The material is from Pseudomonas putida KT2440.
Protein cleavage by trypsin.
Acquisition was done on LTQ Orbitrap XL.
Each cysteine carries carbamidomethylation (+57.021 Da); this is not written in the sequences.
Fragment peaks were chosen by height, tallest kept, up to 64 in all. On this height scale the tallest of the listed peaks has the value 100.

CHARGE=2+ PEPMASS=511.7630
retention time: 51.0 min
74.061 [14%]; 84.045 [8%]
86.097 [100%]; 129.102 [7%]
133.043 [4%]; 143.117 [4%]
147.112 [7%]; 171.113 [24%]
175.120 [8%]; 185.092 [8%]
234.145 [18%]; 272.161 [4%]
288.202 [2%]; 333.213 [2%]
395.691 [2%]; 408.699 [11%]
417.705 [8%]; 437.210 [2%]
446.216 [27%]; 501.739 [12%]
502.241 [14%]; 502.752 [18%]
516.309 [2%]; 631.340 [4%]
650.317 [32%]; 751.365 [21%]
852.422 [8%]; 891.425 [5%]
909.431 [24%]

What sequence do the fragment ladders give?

At charge 2+, a precursor m/z of 511.7630 gives a neutral mass of 1021.511 Da.

From a start of water plus a proton (19.018), the y ions read from the C-terminal end:
y1 147.112: +128.094 = K
y2 234.145: +87.033 = S
y3 333.213: +99.068 = V
y 650.317: +317.104 = a gap (could be M + W, in either order)
y 751.365: +101.048 = T
y 909.431: +158.066 = a gap (could be A + S, or G + T, in either order)
The last y ion falls 113.09 short of MH+, which corresponds to L/I

Stepping through the b ions from the N-terminus, beginning from a proton (1.007):
b2 171.113: +170.106 = a gap (could be A + V, or G + L/I, in either order)
b3 272.161: +101.048 = T

Given the precursor mass, the b ion at 171.113 and the y ion at 909.431 break bonds that are 57.02 apart: G

Sequence with mass gaps: LGTT<317.104>VSK. Leu and Ile weigh the same, so both are written L.

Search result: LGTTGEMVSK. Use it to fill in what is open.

GEM weighs 317.105, for the gap of 317.104.
Calculated mass 1021.511 Da; observed 1021.511 Da.

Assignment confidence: almost certain
Assignments:
ion	m/z
y1	147.11
y2	234.15
y3	333.21
y6	650.32
y7	751.37
y9	909.43
b2	171.11
b3	272.16
y1-H2O	129.10
y8-H2O 2+	417.71
y9-H2O	891.43
y9-H2O 2+	446.22
a2	143.12
precursor-H2O 2+	502.75
imm. T	74.06
imm. E-H2O	84.05
imm. L/I	86.10